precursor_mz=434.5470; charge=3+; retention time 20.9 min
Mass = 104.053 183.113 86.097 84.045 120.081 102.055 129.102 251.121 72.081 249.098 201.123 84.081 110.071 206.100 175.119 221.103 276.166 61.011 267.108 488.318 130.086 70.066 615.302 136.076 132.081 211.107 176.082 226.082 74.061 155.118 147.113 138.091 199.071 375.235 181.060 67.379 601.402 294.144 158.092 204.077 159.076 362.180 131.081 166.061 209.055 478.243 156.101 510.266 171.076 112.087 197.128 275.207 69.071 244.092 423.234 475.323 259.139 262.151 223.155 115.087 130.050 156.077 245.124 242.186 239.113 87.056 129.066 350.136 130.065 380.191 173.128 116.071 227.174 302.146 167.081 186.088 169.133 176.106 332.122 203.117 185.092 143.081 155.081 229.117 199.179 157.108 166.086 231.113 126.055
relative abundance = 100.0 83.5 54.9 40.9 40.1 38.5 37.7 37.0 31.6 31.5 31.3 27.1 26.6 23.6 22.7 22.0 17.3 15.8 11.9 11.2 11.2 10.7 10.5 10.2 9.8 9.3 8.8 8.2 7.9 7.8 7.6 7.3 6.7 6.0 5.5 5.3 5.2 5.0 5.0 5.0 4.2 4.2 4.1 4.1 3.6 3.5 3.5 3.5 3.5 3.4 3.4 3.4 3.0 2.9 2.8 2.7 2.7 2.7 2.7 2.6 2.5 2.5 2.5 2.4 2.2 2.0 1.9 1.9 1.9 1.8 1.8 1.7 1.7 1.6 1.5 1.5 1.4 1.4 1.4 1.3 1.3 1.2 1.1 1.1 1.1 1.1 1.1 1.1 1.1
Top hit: ENISAATHCVTR
How sure: confident, 99%
Elemental formula: C52H88N18O19S; Theoretical neutral mass: 1300.6194 Da; Error: -0.2 ppm; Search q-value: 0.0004; Organism: Priestia megaterium; Measured neutral mass: 1300.619 Da; Order taken from the database: E1-N2, I3-T7
Annotation:
- V immonium, 72.081
- T immonium, 74.061
- E-H2O immonium, 84.045
- L/I immonium, 86.097
- N immonium, 87.056
- a1, 102.055
- H immonium, 110.071
- R-NH3 immonium, 112.087
- y1-H2O, 157.108
- y1-NH3, 158.092
- y1, 175.119
- b2-H2O, 226.082
- y4-NH3++, 231.113
- b2, 244.092
- y2-NH3, 259.139
- y2, 276.166
- y3, 375.235
- y4, 478.243
- y5, 615.302

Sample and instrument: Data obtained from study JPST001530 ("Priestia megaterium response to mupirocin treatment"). The analysed material came from Priestia megaterium NBRC 15308 = ATCC 14581. Experimental condition: strain: NBRC 15308 (ATCC 14581). The sample was digested using trypsin. Acquired on Q Exactive.